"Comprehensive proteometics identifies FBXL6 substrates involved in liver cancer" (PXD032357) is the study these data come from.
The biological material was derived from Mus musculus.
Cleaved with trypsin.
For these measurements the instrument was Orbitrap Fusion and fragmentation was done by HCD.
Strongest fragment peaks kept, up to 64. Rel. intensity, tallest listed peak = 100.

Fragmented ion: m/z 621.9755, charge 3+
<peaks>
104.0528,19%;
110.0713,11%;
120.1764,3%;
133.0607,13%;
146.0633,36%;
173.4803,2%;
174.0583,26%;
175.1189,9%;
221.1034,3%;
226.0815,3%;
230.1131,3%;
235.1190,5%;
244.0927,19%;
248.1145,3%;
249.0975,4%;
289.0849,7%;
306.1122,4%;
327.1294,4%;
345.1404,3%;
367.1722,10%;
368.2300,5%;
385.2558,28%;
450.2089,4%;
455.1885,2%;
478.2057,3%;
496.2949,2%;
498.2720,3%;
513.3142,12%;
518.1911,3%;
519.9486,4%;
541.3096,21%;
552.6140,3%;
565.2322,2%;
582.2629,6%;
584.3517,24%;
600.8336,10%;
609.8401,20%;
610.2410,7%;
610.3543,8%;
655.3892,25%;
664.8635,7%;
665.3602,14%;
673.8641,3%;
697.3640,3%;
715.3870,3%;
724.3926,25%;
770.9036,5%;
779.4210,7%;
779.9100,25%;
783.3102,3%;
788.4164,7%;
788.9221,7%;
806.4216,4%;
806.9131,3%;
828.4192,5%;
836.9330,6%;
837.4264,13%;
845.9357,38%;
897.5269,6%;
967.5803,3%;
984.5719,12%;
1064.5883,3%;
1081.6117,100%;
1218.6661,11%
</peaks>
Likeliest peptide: [+42.0106]-MDQTQHPSK[+114.0429]AAQPLR (99%)
PTMs: acetylation on the N-terminus and a diglycine remnant of ubiquitin on K9; Elemental formula: C77H126N26O26S; Calculated monoisotopic mass: 1862.9057 Da; Precursor error: -0.6 ppm; Matched intensity: 85%; Cleavages seen: 12 of 14; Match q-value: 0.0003; Protein's organism: Mus musculus; Neutral mass: 1862.905 Da; Residues the ladder does not order: P7-S8, P13-L14
Annotation: 104.0528 (imm. M) | 110.0713 (imm. H) | 146.0633 (a1+) | 174.0583 (b1+) | 175.1189 (y1+) | 230.1131 (internal QT) | 235.1190 (internal HP) | 244.0927 (internal DQ) | 289.0849 (b2+) | 327.1294 (internal DQT-H2O) | 345.1404 (internal DQT) | 367.1722 (internal TQH) | 368.2300 (y3-NH3+) | 385.2558 (y3+) | 450.2089 (internal QHPS) | 513.3142 (y4+) | 518.1911 (b4+) | 541.3096 (y9++) | 584.3517 (y5+) | 600.8336 (y10-H2O++) | 609.8401 (y10++) | 655.3892 (y6+) | 664.8635 (y11-H2O++) | 665.3602 (y11-NH3++) | 673.8641 (y11++) | 697.3640 (internal PSK[+114.0429]AAQ) | 715.3870 (y12-H2O++) | 724.3926 (y12++) | 779.4210 (y13-H2O++) | 779.9100 (y13-NH3++) | 783.3102 (b6+) | 788.4164 (y13++) | 788.9221 (y13++ M+1) | 836.9330 (y14-H2O++) | 837.4264 (y14-NH3++) | 845.9357 (y14++) | 897.5269 (y7+) | 1064.5883 (y9-NH3+) | 1081.6117 (y9+) | 1218.6661 (y10+)